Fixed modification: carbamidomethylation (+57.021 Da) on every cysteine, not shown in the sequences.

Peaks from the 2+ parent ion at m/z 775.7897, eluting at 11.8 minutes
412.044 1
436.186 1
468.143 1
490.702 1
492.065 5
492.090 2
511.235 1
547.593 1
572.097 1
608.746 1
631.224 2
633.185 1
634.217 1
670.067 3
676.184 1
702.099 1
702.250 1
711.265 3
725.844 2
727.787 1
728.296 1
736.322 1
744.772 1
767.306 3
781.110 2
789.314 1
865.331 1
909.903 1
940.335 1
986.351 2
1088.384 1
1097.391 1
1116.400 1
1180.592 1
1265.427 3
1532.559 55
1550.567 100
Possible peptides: {"ERPY[Phospho]ECAECEK": "90%"}
PTMs: phosphorylation on Y4
Molecular formula: C59H92N17O26PS2
Monoisotopic mass: 1549.5578 Da
Mass error: +4.5 ppm
Matched intensity: 53%
From protein: Zinc finger protein 282 (ZNF282, Q9UDV7)
Protein positions: 543-553
Precursor neutral mass: 1549.565 Da
Residues whose order the peaks leave open: P3-A7, C9-K11
Peaks accounted for:
436.186 → y3
1265.427 → y9
711.265 → y10^2
986.351 → b7
702.250 → y10-H2O^2
1097.391 → b8-H2O
1550.567 → p

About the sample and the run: The sample material stems from Homo sapiens. Experimental condition: strain: HEK293T; material: cell lysate; extract: TiO2 phosphopeptide enrichment. Proteolysis was carried out with trypsin.